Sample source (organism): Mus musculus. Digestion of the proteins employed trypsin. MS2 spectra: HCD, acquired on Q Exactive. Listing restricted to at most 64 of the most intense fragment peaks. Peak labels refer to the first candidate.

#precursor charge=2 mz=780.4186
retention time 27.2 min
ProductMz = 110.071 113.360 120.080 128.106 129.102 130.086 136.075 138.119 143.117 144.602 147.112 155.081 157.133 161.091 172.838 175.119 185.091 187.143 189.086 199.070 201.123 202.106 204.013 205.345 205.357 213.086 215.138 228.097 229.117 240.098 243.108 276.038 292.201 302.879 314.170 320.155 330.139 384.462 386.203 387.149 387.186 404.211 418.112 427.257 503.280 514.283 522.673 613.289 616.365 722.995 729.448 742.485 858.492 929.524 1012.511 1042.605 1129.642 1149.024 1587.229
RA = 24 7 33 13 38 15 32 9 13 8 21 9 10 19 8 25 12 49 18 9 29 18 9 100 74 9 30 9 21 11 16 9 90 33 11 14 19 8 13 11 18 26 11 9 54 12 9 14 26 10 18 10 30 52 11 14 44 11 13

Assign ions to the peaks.
129.10 y1-H2O; 130.09 y1-NH3; 147.11 y1; 161.09 a2; 189.09 b2; 228.10 b3-H2O; 243.11 int GGQ; 314.17 int LAE; 330.14 int SGGQ; 386.20 y3-H2O; 387.19 y3-NH3; 404.21 y3; 427.26 int LAEL; 503.28 y4; 613.29 b7-H2O; 616.37 y5; 729.45 y6; 858.49 y7; 929.52 y8; 1042.61 y9; 1129.64 y10

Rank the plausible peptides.
* TSGGQSLAELIVQEK, confident, 99%